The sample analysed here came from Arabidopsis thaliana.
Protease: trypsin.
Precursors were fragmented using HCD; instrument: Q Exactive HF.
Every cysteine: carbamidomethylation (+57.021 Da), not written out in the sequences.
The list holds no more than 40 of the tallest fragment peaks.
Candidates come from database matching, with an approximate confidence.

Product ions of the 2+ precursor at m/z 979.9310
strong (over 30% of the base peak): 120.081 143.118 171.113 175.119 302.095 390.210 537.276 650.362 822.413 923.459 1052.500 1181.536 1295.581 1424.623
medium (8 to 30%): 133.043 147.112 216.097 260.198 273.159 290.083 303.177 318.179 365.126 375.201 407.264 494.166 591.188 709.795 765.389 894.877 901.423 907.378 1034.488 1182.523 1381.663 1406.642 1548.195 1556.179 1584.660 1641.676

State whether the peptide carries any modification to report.
No.

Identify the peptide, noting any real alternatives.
{"AVFGCENEETGDLFSQR": "99%"}

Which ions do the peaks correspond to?
immonium F 120.081; immonium C(cam) 133.043; a2 143.118; b2 171.113; y1 175.119; int(SQ) 216.097; int(CE) 290.083; y2 303.177; b3 318.179; int(FGC) 365.126; b4 375.201; y3 390.210; int(FGCE) 494.166; y4 537.276; y5 650.362; y6 765.389; y7 822.413; y15²⁺ 894.877; y8 923.459; y9-H2O 1034.488; y9 1052.500; y10 1181.536; y11 1295.581; y12 1424.623; y13 1584.660; y14 1641.676

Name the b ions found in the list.
b2, b3 and b4.

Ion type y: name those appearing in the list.
y1, y2, y3, y4, y5, y6, y7, y8, y9, y10, y11, y12, y13, y14 and y15.

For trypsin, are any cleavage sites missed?
No, none.

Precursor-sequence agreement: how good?
The calculated m/z is 979.9311, so the error is -0.1 ppm.